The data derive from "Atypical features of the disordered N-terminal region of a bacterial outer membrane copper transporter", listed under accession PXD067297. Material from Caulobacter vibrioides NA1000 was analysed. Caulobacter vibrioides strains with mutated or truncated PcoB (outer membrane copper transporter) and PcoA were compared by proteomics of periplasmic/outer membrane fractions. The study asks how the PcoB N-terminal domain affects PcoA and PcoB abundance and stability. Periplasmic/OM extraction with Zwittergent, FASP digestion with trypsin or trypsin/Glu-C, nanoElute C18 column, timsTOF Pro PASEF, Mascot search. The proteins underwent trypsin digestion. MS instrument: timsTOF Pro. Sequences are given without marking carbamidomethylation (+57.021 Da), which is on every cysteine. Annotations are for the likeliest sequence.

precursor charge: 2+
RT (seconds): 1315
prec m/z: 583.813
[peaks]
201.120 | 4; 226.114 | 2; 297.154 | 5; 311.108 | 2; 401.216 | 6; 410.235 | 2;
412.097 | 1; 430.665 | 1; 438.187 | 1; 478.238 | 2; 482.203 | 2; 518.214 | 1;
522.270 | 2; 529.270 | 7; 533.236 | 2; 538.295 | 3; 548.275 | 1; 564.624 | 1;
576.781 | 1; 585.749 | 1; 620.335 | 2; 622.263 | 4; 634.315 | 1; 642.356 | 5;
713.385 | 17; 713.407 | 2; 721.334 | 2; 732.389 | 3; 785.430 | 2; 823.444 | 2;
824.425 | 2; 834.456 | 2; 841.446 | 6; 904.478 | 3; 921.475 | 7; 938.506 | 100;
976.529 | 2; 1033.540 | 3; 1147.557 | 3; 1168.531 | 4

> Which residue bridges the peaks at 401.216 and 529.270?
A difference of 128.054 is observed; it matches glutamine (Q), residue mass 128.059.

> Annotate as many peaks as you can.
- y3, 401.216
- y4, 529.270
- y5, 642.356
- y6, 713.385
- y7, 841.446
- y8, 938.506
- y7-H2O, 823.444
- y7-NH3, 824.425
- y8-NH3, 921.475
- b6-H2O, 620.335
- a2, 201.120
- internal PQA, 297.154
- internal PQALQ, 538.295

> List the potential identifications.
EVPQALQPER
Confidence in the match: 99%

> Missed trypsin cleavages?
Zero missed sites.

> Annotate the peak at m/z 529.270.
The peak at m/z 529.270 is assigned to y4, which represents the last 4 residues (QPER), charge 1+.